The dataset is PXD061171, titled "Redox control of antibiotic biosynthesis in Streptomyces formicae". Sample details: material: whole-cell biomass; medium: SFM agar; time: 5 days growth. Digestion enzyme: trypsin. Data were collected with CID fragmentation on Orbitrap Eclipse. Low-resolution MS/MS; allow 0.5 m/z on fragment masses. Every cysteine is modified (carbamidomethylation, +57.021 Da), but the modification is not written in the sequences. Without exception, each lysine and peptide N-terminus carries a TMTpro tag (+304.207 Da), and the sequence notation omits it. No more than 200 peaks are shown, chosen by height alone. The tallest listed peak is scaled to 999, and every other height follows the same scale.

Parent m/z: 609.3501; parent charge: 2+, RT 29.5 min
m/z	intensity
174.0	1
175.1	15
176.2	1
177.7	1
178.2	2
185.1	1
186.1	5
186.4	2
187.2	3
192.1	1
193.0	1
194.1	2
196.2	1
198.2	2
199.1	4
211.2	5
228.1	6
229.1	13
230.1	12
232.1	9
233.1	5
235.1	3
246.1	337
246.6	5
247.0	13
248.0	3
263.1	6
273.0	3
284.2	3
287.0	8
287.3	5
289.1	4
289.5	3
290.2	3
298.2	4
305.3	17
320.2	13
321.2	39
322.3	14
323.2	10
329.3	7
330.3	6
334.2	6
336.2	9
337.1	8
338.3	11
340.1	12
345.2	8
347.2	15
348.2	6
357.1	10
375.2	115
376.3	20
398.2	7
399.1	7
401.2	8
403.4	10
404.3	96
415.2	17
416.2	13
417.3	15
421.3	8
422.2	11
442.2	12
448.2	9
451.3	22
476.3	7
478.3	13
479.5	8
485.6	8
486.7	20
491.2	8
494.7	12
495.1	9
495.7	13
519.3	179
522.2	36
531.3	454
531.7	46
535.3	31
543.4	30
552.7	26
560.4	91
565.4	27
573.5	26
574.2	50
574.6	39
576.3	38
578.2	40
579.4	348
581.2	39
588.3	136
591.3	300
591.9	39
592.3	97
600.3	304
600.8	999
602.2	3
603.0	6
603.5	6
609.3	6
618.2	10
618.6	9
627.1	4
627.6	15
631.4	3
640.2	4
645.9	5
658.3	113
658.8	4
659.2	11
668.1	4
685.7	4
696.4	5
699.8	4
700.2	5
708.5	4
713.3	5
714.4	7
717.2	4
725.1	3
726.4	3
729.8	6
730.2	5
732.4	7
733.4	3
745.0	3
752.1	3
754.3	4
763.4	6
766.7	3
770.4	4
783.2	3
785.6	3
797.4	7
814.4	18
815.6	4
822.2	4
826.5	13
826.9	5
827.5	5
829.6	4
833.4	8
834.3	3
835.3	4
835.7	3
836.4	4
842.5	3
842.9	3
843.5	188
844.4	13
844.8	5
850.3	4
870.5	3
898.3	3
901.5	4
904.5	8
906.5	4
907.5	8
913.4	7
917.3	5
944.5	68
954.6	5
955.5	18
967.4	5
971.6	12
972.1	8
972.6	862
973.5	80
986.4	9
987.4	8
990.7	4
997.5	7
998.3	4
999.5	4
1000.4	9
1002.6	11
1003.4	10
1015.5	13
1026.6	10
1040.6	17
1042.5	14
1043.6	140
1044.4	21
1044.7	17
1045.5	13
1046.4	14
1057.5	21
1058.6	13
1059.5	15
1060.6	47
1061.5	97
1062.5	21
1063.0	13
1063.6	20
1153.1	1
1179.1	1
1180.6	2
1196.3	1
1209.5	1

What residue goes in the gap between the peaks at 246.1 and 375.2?
The residue matching the gap of 129.1 is glutamate (E), residue mass 129.0.

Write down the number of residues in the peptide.
It has 8 residues.

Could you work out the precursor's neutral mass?
That works out to 1216.686 Da: (m/z − 1.00728) × 2.

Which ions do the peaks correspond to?
246.1 (y2); 375.2 (y3); 658.3 (y6); 404.3 (b1); 560.4 (b2); 843.5 (b5); 972.6 (b6); 1043.6 (b7); 543.4 (b2-NH3); 944.5 (a6); 600.3 (p-H2O(2+)); 844.4 (b5 M+1); 973.5 (b6 M+1); 1044.4 (b7 M+1)

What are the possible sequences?
  VRPGEEAR [fairly confident]

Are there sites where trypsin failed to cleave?
It has none.

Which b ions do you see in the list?
b1, b2, b5, b6 and b7.

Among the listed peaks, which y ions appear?
y2, y3 and y6.

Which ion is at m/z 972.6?
m/z 972.6, ion b6, the first 6 residues (VRPGEE), charge 1+.